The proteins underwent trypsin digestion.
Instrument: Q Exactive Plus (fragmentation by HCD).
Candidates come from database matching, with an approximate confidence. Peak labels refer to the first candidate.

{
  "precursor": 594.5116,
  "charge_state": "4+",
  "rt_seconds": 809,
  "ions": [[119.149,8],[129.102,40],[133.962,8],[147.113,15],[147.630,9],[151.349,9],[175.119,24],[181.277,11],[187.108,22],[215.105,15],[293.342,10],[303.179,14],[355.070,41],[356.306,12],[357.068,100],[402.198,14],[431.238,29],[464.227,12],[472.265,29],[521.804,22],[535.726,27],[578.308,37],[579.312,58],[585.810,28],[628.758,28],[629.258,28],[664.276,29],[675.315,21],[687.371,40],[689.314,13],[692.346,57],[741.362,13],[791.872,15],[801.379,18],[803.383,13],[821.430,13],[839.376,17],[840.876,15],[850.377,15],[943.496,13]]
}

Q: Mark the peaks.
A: 175.12 = y1, 303.18 = y2, 431.24 = y3, 578.31 = y4, 692.35 = y5, 839.38 = b6, 535.73 = b8²⁺, 628.76 = b10²⁺, 664.28 = b11²⁺, 803.38 = y6-NH3, 402.20 = y6-NH3²⁺, 629.26 = b10²⁺ M+1

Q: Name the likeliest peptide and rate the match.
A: RKEYM[Oxidation]DAC[Carbamidomethyl]GEANNQNFQQR (0.99)

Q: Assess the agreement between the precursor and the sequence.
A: Compared with the calculated m/z (594.5117), the error amounts to -0.2 ppm.

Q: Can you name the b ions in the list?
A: b6, b8, b10 and b11.